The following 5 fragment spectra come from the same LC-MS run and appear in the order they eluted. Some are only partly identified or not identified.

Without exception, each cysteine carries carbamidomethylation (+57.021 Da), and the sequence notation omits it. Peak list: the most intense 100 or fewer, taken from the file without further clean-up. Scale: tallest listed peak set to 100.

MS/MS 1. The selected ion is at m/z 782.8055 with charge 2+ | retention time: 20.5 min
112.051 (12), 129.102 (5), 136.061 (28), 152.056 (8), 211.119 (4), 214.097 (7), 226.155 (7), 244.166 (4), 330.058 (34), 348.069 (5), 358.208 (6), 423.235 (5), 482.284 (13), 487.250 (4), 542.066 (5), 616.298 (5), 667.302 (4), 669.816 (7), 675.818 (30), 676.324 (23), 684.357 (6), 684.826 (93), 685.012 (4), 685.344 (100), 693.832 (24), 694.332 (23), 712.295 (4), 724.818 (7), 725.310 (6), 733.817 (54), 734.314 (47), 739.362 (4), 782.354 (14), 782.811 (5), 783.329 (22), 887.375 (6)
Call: ARKGS(+79.97)SS(+79.97)DEEGGPK
Assignment confidence: fair
Alternatives: ARKGS(+79.97)S(+79.97)SDEEGGPK, speculative
Peaks accounted for (first sequence):
244.166	y2+ +PK
358.208	y4+ +GG
487.250	y5+ +E
616.298	y6+ +E
667.302	b6+
129.102	y1-H2O+
226.155	y2-H2O+
887.375	y9-H3PO4+
211.119	b2-NH3+
482.284	b5-H3PO4+
733.817	p-H3PO4++
782.811	p++
734.314	p-H3PO4++ 13C

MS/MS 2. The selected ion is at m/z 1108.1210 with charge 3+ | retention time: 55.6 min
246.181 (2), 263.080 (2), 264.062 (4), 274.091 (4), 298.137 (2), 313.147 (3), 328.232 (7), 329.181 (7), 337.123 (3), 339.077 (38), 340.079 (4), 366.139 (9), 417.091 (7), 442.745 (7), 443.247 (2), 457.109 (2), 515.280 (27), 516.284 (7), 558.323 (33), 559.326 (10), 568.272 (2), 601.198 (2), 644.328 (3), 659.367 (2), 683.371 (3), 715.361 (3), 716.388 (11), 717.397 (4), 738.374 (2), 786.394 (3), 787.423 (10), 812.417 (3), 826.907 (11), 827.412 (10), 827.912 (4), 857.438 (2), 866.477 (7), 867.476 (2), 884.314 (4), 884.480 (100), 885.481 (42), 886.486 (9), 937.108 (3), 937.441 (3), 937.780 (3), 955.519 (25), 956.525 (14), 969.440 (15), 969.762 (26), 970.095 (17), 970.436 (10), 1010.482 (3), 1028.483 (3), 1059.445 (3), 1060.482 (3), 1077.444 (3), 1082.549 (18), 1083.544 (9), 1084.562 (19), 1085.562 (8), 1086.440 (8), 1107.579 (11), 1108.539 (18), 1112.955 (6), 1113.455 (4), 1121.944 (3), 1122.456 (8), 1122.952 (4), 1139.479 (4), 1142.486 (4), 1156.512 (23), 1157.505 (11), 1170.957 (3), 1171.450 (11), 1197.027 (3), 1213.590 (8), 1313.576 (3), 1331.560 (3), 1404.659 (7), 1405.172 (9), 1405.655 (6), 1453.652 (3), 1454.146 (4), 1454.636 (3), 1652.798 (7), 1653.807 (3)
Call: AKKPEEESES(+79.97)SEEGSES(+79.97)EEEAPAGTPSQVK
Assignment confidence: speculative
Alternatives: AKKPEEESES(+79.97)SEEGS(+79.97)ESEEEAPAGTPSQVK, speculative; AKKPEEESESS(+79.97)EEGSES(+79.97)EEEAPAGTPSQVK, speculative; AKKPEEESESS(+79.97)EEGS(+79.97)ESEEEAPAGTPSQVK, speculative
Peaks accounted for (first sequence):
246.181	y2+ +VK
558.323	y5+ +PSQ
659.367	y6+ +T
716.388	y7+ +G
787.423	y8+ +A
884.480	y9+ +P
442.745	y9++
955.519	y10+ +A
1084.562	y11+ +E
1213.590	y12+ +E
328.232	b3+ +AKK
683.371	b6+ +PEE
812.417	b7+ +E
1028.483	b9+ +SE
866.477	y9-H2O+
1010.482	b9-H2O+
1313.576	b12-H3PO4+
1170.957	b21-H3PO4++
298.137	internal-EAP
313.147	internal-PSQ
443.247	y9++ 13C
559.326	y5+ 13C
717.397	y7+ 13C
867.476	y9-H2O+ 13C
885.481	y9+ 13C
886.486	y9+ 13C2
956.525	y10+ 13C
1085.562	y11+ 13C

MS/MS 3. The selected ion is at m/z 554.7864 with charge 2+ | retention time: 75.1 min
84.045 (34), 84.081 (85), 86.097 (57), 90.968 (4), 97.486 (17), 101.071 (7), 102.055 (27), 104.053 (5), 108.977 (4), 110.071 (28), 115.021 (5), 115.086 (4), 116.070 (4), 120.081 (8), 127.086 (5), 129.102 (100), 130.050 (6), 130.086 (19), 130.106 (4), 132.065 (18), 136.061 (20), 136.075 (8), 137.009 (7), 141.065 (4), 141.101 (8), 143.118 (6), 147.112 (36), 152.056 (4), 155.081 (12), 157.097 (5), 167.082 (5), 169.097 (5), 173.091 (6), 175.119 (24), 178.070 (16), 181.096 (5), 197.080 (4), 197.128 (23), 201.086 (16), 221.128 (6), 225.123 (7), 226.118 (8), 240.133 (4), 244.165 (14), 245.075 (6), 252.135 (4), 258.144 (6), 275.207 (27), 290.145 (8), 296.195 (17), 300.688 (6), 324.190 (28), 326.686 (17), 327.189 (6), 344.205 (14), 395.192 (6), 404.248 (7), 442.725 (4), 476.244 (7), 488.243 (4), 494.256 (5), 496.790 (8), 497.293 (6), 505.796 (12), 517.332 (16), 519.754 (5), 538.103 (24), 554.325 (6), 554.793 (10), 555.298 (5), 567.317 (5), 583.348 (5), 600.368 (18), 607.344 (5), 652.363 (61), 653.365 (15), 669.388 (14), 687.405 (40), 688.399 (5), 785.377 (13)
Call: (-17.03)-QLVST(+79.97)LEKK
Assignment confidence: good
Peaks accounted for:
147.112	y1+ +K
275.207	y2+ +K
404.248	y3+ +E
517.332	y4+ +L
785.377	y6+ +ST(+79.97)
442.725	y7++ +V
225.123	b2+ +(-17.03)-QL
324.190	b3+ +V
129.102	y1-H2O+
130.086	y1-NH3+
600.368	y5-H3PO4+
300.688	y5-H3PO4++
687.405	y6-H3PO4+
344.205	y6-H3PO4++
494.256	b5-H3PO4+
607.344	b6-H3PO4+
84.045	a1+
197.128	a2+
296.195	a3+
505.796	p-H3PO4++
84.081	immonium K-NH3
86.097	immonium L/I
101.071	immonium Q
102.055	immonium E
130.106	y1-H2O+ 13C

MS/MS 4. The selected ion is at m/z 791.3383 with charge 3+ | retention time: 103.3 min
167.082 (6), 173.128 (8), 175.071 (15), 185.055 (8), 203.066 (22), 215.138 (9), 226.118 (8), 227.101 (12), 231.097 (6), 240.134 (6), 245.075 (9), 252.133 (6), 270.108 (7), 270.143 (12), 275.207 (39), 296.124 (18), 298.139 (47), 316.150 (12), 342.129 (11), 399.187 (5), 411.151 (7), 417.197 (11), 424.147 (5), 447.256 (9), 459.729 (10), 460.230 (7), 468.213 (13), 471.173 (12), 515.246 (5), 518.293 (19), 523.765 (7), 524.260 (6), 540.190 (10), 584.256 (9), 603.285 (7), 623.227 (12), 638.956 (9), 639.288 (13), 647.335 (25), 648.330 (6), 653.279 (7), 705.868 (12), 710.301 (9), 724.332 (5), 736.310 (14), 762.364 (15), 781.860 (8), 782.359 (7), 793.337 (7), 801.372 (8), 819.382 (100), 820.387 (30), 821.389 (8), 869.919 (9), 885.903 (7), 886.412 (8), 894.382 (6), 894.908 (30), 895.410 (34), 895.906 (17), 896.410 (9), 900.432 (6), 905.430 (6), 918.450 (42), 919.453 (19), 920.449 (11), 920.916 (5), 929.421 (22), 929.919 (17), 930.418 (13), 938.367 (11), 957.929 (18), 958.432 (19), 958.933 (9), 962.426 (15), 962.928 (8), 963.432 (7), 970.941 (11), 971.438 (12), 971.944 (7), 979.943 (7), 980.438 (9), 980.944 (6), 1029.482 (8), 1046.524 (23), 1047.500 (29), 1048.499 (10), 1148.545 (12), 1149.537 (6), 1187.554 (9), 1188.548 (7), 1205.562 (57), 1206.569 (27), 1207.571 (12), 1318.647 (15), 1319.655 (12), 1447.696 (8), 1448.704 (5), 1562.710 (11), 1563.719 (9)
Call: DSLTS(+79.97)PEDELGTEVGDEAGDKK
Assignment confidence: firm
Peaks accounted for:
275.207	y2+ +KK
447.256	y4+ +GD
518.293	y5+ +A
647.335	y6+ +E
762.364	y7+ +D
819.382	y8+ +G
918.450	y9+ +V
459.729	y9++
1047.500	y10+ +E
1148.545	y11+ +T
1205.562	y12+ +G
603.285	y12++
1318.647	y13+ +L
1447.696	y14+ +E
1562.710	y15+ +D
781.860	y15++
894.908	y17++ +PE
203.066	b2+ +DS
316.150	b3+ +L
417.197	b4+ +T
801.372	y8-H2O+
900.432	y9-H2O+
1029.482	y10-H2O+
515.246	y10-H2O++
1187.554	y12-H2O+
885.903	y17-H2O++
929.421	y18-H3PO4++
979.943	y19-H3PO4++
185.055	b2-H2O+
298.139	b3-H2O+
399.187	b4-H2O+
175.071	a2+
215.138	internal-LT
227.101	internal-PE
231.097	internal-TE
245.075	internal-ED
342.129	internal-PED
471.173	internal-PEDE
584.256	internal-PEDEL
460.230	y9++ 13C
782.359	y15++ 13C
820.387	y8+ 13C
821.389	y8+ 13C2
886.412	y17-H2O++ 13C
895.410	y17++ 13C
895.906	y17++ 13C2
896.410	y17++ 13C3
919.453	y9+ 13C
920.449	y9+ 13C2
929.919	y18-H3PO4++ 13C
930.418	y18-H3PO4++ 13C2
980.438	y19-H3PO4++ 13C
980.944	y19-H3PO4++ 13C2
1048.499	y10+ 13C
1188.548	y12-H2O+ 13C
1206.569	y12+ 13C
1207.571	y12+ 13C2
1319.655	y13+ 13C
1448.704	y14+ 13C
1563.719	y15+ 13C

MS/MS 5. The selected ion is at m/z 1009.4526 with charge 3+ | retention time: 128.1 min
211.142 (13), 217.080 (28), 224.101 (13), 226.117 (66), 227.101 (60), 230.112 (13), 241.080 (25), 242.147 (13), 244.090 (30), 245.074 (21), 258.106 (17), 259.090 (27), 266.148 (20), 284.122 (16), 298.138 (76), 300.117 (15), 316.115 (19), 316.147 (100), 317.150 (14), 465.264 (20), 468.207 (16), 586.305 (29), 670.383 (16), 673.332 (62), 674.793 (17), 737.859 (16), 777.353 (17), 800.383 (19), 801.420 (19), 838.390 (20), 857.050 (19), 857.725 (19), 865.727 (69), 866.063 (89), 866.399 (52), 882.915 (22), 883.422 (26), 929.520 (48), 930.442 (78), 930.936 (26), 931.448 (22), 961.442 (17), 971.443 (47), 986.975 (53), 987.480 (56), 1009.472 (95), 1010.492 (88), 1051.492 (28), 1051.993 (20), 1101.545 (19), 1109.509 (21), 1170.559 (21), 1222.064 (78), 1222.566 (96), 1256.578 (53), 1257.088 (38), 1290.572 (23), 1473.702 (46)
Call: DSLTS(+79.97)PEDELGTEVGDEAGDKKSPWQR
Assignment confidence: good
Peaks accounted for:
586.305	y4+
673.332	y5+ +S
801.420	y6+ +K
929.520	y7+ +K
465.264	y7++
1473.702	y13+
930.442	y17++
986.975	y18++ +L
1051.492	y19++ +E
1222.064	y22++ +PED
316.147	b3+ +DSL
1256.578	y23-H3PO4++
298.138	b3-H2O+
217.080	internal-ED-CO
227.101	internal-PE
244.090	internal-AGD
245.074	internal-ED
258.106	internal-EAG
317.150	b3+ 13C
930.936	y17++ 13C
987.480	y18++ 13C
1051.993	y19++ 13C
1222.566	y22++ 13C
1257.088	y23-H3PO4++ 13C

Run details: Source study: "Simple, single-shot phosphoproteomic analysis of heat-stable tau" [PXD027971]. The study covers Macaca mulatta and Rattus norvegicus. Sample details: material: dorsolateral prefrontal cortex; time: 19.5 years of age; age group: aged, low tau phosphorylation; extract: heat-stable fraction, TiO2 phosphopeptide enrichment. The digestion used trypsin. The peptides were measured on Q Exactive.